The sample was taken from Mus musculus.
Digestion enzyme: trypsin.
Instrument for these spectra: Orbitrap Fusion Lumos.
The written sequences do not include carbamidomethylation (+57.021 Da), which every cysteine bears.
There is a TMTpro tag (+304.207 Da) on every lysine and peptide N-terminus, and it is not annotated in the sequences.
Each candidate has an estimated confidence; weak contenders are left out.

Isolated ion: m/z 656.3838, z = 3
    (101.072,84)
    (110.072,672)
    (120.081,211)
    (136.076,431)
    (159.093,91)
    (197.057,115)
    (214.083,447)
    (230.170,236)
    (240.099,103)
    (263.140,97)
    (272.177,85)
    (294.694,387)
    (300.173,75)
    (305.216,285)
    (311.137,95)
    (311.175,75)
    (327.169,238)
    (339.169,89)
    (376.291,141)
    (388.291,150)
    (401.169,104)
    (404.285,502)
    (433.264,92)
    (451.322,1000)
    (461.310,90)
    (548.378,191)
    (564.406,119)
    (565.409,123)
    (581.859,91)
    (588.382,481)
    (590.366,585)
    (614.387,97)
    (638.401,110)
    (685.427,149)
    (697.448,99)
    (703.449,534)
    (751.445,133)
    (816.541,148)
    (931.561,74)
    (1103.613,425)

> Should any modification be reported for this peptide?
No, none to report.

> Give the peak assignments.
y1 +K at 451.32 | y2 +H at 588.38 | y2++ at 294.69 | y3 +Y at 751.45 | b1 +R at 461.31 | b6 at 1103.61 | immonium H at 110.07 | immonium Y at 136.08 | cleaved tag at 305.22

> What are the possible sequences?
{"RRDEELIYHK": "fairly high"}

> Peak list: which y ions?
y1, y2 and y3.

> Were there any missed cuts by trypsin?
The chain stayed uncut after R1 and R2, which makes 2.

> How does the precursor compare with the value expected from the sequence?
Calc. m/z 656.3821, error +2.6 ppm.